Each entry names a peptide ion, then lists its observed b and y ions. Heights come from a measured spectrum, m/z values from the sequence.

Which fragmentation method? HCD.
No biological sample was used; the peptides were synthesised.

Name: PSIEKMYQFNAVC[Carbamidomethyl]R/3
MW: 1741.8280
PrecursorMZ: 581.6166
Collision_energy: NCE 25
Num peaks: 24
175.119 12 y1
185.092 21 b2
298.176 2 b3
335.150 12 y2
425.212 3 b7^2
427.219 9 b4
434.218 28 y3
489.242 9 b8^2
505.255 33 y4
529.248 4 y8^2
562.776 11 b9^2
619.298 44 y5
619.797 7 b10^2
655.316 3 b11^2
658.816 16 y10^2
723.337 26 y11^2
766.366 37 y6
779.879 54 y12^2
823.395 100 y13^2
849.417 4 b7
894.425 7 y7
977.476 9 b8
1057.488 8 y8
1188.529 3 y9

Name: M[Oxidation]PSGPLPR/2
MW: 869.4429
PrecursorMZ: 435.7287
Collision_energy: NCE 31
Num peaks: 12
175.119 45 y1
241.658 14 y4^2
245.095 38 b2
270.169 2 y5^2
272.172 85 y2
332.127 6 b3
362.211 38 y7^2
385.256 10 y3
482.309 36 y4
539.330 68 y5
626.362 100 y6
723.415 61 y7

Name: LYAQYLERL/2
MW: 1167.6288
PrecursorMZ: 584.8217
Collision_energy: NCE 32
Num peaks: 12
277.155 30 b2
288.203 8 y2
348.192 6 b3
417.246 9 y3
476.250 2 b4
528.280 1 y8^2
530.330 17 y4
639.314 1 b5
693.393 43 y5
821.452 32 y6
892.489 100 y7
1055.552 18 y8

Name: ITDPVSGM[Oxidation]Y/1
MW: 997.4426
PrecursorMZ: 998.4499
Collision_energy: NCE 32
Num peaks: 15
182.081 1 y1
215.139 6 b2
329.117 42 y2
330.166 36 b3
386.138 13 y3
427.219 34 b4
473.170 38 y4
526.287 20 b5
572.238 7 y5
613.319 12 b6
669.291 100 y6
670.341 13 b7
784.318 10 y7
817.376 8 b8
885.366 1 y8

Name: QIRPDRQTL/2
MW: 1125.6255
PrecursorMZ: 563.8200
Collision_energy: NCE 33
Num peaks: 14
132.102 19 y1
233.150 25 y2
242.150 11 b2
365.198 11 y6^2
383.720 45 b6^2
398.251 31 b3
443.249 13 y7^2
447.749 18 b7^2
498.273 64 b8^2
499.791 12 y8^2
517.309 70 y4
610.331 71 b5
729.389 100 y6
766.432 11 b6

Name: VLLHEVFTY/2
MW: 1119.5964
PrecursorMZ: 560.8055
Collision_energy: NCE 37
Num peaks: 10
182.081 100 y1
213.160 15 b2
283.129 43 y2
296.676 2 b5^2
326.244 2 b3
463.303 28 b4
592.345 96 b5
691.414 53 b6
838.482 15 b7
939.530 1 b8

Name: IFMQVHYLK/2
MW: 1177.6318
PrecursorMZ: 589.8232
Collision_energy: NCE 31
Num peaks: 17
147.113 15 y1
260.197 8 y2
261.160 47 b2
392.200 2 b3
394.227 1 y6^2
423.260 18 y3
459.747 22 y7^2
520.259 4 b4
533.281 36 y8^2
560.319 30 y4
619.327 3 b5
659.388 20 y5
756.386 6 b6
787.446 32 y6
918.487 100 y7
1032.534 4 b8
1065.555 37 y8

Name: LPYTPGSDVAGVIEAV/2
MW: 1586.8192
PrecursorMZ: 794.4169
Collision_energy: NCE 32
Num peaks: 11
118.086 26 y1
189.123 28 y2
211.144 9 b2
318.166 5 y3
475.255 15 b4
831.388 13 b8
930.457 16 b9
1001.494 11 b10
1058.515 100 b11
1157.584 82 b12
1270.668 8 b13